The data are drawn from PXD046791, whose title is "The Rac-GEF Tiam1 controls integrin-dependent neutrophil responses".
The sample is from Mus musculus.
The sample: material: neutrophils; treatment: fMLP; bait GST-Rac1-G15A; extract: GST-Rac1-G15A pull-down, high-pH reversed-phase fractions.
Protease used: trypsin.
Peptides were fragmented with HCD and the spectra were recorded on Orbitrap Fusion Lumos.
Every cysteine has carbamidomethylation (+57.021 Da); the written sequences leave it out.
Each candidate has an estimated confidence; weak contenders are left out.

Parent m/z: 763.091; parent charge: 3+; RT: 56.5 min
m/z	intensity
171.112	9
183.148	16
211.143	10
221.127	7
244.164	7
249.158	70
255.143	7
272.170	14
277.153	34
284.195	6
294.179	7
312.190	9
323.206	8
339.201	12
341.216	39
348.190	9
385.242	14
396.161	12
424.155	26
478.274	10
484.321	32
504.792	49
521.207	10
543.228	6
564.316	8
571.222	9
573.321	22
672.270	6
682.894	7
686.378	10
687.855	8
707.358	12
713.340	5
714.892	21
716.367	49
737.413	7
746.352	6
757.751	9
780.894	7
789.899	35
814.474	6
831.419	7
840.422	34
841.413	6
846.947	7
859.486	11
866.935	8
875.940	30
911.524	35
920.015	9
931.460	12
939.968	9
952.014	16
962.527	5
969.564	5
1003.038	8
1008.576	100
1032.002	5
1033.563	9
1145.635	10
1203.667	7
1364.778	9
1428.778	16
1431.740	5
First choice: K[Acetyl]LTPITYPQGLAM[Oxidation]AKEIGAVK, 35%
Measured neutral mass: 2286.251 Da
Fragment ions:
y14^2+ 714.89
y18^2+ 952.01
y14 1428.78
b3 385.24
b7 859.49
y18-CH4SO^2+ 920.02
y10 1033.56
y14-CH4SO 1364.78
y14-CH4SO^2+ 682.89
y5^2+ 244.16
y16^2+ 846.95
y12 1203.67
b2 284.20
y9 962.53
y10-CH4SO 969.56